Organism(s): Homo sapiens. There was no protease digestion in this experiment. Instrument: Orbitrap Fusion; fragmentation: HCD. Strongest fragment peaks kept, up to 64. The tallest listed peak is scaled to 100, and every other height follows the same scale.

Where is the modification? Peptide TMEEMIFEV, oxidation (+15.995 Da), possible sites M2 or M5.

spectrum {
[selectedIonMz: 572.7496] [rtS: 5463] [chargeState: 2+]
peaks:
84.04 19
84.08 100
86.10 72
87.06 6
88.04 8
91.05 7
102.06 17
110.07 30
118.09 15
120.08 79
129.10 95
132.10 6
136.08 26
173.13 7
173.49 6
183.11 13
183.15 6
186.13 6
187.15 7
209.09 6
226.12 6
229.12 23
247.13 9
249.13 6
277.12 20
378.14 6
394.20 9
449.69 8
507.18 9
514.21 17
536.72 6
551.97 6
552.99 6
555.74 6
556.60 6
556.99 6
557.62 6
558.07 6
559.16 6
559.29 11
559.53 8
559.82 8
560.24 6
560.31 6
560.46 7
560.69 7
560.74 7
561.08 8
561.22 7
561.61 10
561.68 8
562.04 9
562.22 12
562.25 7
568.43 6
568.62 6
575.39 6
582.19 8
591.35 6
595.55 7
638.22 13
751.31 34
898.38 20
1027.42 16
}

Modification at M2 explains b3 at 378.14 and b4 at 507.18; modification at M5 does not. The modification is assigned to M2: TM[Oxidation]EEMIFEV.

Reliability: confident
Ion assignments:
imm. E-H2O: 84.04
imm. L/I: 86.10
imm. E: 102.06
y1: 118.09
imm. F: 120.08
y2-H2O: 229.12
y2: 247.13
b3: 378.14
y3: 394.20
b4: 507.18
b5: 638.22
b6: 751.31
b7: 898.38
b8: 1027.42